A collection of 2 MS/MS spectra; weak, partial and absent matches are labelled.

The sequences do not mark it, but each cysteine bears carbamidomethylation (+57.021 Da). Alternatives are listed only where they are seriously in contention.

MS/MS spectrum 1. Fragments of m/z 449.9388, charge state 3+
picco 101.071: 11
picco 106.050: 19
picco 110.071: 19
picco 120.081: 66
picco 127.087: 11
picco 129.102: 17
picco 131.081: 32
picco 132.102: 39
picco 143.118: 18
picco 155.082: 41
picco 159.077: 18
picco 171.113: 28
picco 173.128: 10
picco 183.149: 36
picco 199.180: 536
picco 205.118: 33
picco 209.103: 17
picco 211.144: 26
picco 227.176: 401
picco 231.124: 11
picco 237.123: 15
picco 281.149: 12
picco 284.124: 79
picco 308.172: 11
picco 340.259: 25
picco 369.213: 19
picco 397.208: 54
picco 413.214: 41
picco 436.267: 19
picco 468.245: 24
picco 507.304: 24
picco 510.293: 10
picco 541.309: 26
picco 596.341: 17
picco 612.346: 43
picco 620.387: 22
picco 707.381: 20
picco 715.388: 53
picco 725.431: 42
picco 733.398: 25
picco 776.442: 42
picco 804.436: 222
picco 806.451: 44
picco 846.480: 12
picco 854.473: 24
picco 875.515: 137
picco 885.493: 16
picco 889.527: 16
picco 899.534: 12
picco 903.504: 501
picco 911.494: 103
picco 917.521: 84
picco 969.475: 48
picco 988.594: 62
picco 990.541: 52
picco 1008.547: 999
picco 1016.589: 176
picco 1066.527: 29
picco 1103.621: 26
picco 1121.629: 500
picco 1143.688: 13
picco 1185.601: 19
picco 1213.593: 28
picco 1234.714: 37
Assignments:
* 106.050 = y1 +S
* 205.118 = y2 +V
* 413.214 = y4 +HA
* 541.309 = y5 +K
* 612.346 = y6 +A
* 725.431 = y7 +L
* 854.473 = y8 +E
* 911.494 = y9 +G
* 1008.547 = y10 +P
* 1121.629 = y11 +L
* 1234.714 = y12 +L
* 227.176 = b2 +LL
* 340.259 = b3 +L
* 1143.688 = b11
* 990.541 = y10-H2O
* 1103.621 = y11-H2O
* 199.180 = a2
* 127.087 = PG-CO internal
* 143.118 = AV-CO internal
* 155.082 = PG internal
* 171.113 = AV internal
* 183.149 = LP-CO internal
* 209.103 = HA internal
* 211.144 = LP internal
* 284.124 = PGE internal
* 308.172 = HAV internal
* 397.208 = LPGE internal
* 436.267 = KHAV internal
* 468.245 = PGELA internal
* 596.341 = PGELAK internal
* 110.071 = imm H
Interpretation: LLLPGELAKHAVS
Certainty: near certain, 99%

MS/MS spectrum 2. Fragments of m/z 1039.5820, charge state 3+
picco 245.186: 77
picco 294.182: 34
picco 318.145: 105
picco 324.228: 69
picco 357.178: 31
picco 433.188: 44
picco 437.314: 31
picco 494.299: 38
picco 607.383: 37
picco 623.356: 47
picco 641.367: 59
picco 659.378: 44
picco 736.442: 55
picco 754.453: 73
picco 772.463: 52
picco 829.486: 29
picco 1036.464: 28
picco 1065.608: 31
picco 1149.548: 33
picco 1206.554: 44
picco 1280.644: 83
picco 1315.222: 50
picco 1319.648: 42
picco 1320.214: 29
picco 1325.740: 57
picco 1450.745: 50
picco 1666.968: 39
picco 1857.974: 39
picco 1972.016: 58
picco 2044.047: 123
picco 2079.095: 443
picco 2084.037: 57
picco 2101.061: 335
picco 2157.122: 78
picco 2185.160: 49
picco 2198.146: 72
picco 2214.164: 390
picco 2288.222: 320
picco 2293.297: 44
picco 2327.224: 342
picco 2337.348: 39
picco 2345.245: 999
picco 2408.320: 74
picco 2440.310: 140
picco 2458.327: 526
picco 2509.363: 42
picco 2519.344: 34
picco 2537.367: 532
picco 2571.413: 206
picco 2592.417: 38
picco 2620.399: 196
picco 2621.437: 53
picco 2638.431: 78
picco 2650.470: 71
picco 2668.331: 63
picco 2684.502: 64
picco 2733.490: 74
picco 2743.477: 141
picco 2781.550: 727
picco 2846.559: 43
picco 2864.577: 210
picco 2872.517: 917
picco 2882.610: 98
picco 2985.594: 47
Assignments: no ion series assigned
Interpretation: no peptide assigned

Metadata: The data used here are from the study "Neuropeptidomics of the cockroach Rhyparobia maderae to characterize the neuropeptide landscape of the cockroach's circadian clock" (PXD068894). Neuropeptidomics of the Madeira cockroach nervous system to catalogue neuropeptides present in the circadian clock (accessory medulla). Pooled extracts of brain/retrocerebral complex and accessory medulla tissue were analysed by nanoLC-Orbitrap MS and matched against transcriptome-predicted precursors. Enzyme used for proteolysis: trypsin. Mass spectrometer: Q Exactive Plus.